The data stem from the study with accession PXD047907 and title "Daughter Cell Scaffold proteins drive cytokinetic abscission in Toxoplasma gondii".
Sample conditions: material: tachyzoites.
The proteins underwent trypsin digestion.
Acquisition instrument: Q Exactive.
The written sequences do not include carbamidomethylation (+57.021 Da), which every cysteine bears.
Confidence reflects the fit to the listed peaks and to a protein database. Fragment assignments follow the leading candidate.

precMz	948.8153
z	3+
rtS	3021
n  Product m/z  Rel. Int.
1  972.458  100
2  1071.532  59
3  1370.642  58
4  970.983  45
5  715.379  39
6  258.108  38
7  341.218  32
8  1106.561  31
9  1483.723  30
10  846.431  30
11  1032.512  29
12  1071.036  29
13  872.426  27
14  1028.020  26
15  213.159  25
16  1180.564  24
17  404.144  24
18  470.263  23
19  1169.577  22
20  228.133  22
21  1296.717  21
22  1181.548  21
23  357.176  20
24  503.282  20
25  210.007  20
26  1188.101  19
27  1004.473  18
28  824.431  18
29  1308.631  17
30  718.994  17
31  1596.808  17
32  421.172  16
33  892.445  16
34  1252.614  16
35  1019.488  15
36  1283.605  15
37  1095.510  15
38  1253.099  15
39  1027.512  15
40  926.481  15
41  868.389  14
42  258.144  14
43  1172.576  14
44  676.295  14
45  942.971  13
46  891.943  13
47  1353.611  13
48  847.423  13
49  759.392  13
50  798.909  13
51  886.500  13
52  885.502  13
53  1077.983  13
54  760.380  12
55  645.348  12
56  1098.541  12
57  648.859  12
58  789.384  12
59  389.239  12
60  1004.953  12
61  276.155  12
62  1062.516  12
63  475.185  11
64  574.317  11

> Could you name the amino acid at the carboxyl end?
Residue: lysine (K).

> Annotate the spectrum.
1071.532 [y19++ isotope] | 1370.642 [y12] | 970.983 [y17++] | 258.108 [int(QE)] | 341.218 [b3] | 1106.561 [y20++] | 1483.723 [y13] | 846.431 [y8] | 1032.512 [y9] | 1071.036 [y19++] | 1028.020 [y18++ isotope] | 213.159 [b2] | 470.263 [b4] | 1169.577 [y10] | 228.133 [int(VQ)] | 357.176 [int(VQE)] | 503.282 [y4] | 1188.101 [y21++] | 1596.808 [y14] | 421.172 [int(QEY)] | 892.445 [y15++ isotope] | 1252.614 [y22++] | 1283.605 [y11] | 1027.512 [y18++] | 258.144 [y2-H2O] | 891.943 [y15++] | 1353.611 [y12-NH3] | 759.392 [y7] | 798.909 [y14++] | 645.348 [y6] | 389.239 [y3] | 276.155 [y2] | 1062.516 [y19-NH3++] | 574.317 [y5]

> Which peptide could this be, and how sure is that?
IVQEYASLGTWLISNHWSNAANLEK
Estimated confidence: 99%

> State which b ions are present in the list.
b2, b3 and b4.

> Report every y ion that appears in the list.
y2, y3, y4, y5, y6, y7, y8, y9, y10, y11, y12, y13, y14, y15, y17, y18, y19, y20, y21 and y22.

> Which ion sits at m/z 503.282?
m/z: 503.282 | Ion: y4 | Description: the last 4 residues (NLEK), charge 1+

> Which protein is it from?
Hydrolase (TGGT1_261500, S7WE79), residues 225 to 249.